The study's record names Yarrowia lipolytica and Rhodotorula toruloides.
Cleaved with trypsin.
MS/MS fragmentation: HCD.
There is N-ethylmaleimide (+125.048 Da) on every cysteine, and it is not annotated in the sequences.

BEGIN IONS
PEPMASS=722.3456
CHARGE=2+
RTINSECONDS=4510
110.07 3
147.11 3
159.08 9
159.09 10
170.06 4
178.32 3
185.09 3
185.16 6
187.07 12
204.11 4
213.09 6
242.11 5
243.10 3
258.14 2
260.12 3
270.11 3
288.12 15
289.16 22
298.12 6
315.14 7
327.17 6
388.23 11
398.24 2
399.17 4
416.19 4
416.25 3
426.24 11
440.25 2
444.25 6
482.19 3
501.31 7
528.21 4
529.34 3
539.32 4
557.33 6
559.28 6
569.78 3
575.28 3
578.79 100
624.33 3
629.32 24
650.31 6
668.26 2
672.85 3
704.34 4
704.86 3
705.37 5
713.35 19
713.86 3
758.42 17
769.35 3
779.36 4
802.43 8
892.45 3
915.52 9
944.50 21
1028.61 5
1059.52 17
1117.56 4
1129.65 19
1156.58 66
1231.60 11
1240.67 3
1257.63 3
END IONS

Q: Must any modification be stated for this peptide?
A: Yes, report deamidation on N1.

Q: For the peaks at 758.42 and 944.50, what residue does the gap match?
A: The spacing comes out at 186.08. That corresponds to tryptophan (W), residue mass 186.08.

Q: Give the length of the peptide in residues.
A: 13 residues long.

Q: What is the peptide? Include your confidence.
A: N[+0.9840]ATPDWEQLVGGR 98%

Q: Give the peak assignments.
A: {"159.08": "a2+", "159.09": "imm W", "185.09": "internal-PD-CO", "187.07": "b2+", "213.09": "internal-PD", "260.12": "a3+", "270.11": "b3-H2O+", "288.12": "b3+", "289.16": "y3+", "388.23": "y4+", "398.24": "internal-QLVG", "399.17": "internal-PDW", "482.19": "b5-H2O+", "501.31": "y5+", "528.21": "internal-PDWE", "569.78": "y10-H2O++", "578.79": "y10++", "629.32": "y11++", "668.26": "b6-H2O+", "713.35": "precursor-H2O++", "758.42": "y7+", "769.35": "internal-PDWEQL", "944.50": "y8+", "1059.52": "y9+", "1156.58": "y10+", "1257.63": "y11+"}

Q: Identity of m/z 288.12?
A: It is b3+ at m/z 288.12: the first 3 residues (NAT), charge 1+.

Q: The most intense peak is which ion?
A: m/z 578.79, ion y10++, the last 10 residues (PDWEQLVGGR), charge 2+.

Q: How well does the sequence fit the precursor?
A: Taking 722.3468 as the calculated m/z, the error equals -1.6 ppm.

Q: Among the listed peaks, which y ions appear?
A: y3, y4, y5, y7, y8, y9, y10 and y11.